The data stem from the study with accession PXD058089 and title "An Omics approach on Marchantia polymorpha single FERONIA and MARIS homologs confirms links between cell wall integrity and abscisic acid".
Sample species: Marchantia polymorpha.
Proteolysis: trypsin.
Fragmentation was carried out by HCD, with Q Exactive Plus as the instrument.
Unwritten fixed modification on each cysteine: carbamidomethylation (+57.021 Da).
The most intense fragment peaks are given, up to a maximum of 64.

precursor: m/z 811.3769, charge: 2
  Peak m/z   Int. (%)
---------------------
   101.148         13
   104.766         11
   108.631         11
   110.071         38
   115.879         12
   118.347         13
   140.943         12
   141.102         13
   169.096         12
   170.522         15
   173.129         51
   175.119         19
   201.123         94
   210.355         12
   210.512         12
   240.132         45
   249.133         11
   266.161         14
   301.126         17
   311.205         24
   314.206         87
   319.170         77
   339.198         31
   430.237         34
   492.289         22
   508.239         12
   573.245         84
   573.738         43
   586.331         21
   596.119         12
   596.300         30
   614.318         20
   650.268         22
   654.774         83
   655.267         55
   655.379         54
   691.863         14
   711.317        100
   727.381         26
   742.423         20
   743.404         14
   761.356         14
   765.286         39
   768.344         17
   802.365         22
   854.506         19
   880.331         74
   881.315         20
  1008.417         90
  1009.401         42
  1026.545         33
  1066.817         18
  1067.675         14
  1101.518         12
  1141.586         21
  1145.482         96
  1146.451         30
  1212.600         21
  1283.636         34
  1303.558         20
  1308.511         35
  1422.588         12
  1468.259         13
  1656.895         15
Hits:
1. TVLYHKDDESDSGR (prob. 99%)
Error: +0.8 ppm
Neutral mass: 1620.739 Da
Specificity: one end was not made by the enzyme
Residues whose order the peaks leave open: T1-V2, S10-D11, S12-G13
Fragment ions: {"y(12)(2+)": 711.317, "y(10)": 1145.482, "b(2)": 201.123, "y(9)": 1008.417, "b(3)": 314.206, "y(10)(2+)": 573.245, "y(11)(2+)": 654.774, "y(3)": 319.170, "y(8)": 880.331, "a(2)": 173.129, "y(7)": 765.286, "immonium H": 110.071, "parent-18(2+)": 802.365, "y(6)": 650.268, "a(5)": 586.331, "b(6)": 742.423, "b(11)": 1303.558, "b(5)": 614.318, "y(1)": 175.119, "internal HK": 266.161, "b(9)": 1101.518}